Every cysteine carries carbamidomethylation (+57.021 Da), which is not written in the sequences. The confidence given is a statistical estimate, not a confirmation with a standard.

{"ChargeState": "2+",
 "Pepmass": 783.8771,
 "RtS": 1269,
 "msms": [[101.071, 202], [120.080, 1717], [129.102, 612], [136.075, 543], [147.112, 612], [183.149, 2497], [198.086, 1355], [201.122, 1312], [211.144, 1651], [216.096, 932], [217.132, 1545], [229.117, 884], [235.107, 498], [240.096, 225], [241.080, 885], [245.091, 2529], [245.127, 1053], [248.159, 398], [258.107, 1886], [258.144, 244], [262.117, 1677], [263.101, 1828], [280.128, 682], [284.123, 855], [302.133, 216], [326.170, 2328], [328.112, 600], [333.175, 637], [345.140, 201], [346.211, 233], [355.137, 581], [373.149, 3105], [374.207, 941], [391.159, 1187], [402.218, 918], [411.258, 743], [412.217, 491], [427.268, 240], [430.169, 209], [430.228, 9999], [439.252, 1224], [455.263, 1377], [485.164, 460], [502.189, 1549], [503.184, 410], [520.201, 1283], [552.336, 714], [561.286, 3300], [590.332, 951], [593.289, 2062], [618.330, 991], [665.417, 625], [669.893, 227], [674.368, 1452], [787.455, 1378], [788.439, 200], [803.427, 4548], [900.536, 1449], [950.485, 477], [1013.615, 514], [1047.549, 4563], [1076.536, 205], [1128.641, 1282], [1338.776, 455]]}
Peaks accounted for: immonium Q 101.071; immonium F 120.080; y1-H2O 129.102; immonium Y 136.075; y1 147.112; internal PL-CO 183.149; internal PL 211.144; internal PF-CO 217.132; a2 235.107; internal QE-H2O 240.096; b2-H2O 245.091; internal PF 245.127; internal QE 258.107; y2-H2O 258.144; b2 263.101; internal PGE 284.123; y3 333.175; b3-H2O 373.149; internal PLY 374.207; b3 391.159; y7^2+ 402.218; y4-H2O 412.217; y4 430.228; internal PFPL 455.263; b4-H2O 502.189; b4 520.201; y5 593.289; internal PFPLY 618.330; y7 803.427; y8 950.485; y9 1047.549
Suggested sequence: FS(fo)QEPFPLYPGEK [possible]; else (fo)-FSQEPFPLYPGEK [possible]

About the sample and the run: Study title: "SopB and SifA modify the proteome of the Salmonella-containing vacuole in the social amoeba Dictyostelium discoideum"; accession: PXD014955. The study's record names Dictyostelium discoideum and Salmonella enterica subsp. enterica serovar Typhimurium str. 14028S. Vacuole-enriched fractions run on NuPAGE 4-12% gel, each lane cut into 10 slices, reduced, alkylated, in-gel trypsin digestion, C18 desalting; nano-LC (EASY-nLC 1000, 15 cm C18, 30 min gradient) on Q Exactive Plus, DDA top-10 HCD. Experimental condition: fraction: gel slice 3. Proteolysis: trypsin. Precursor fragmentation: HCD.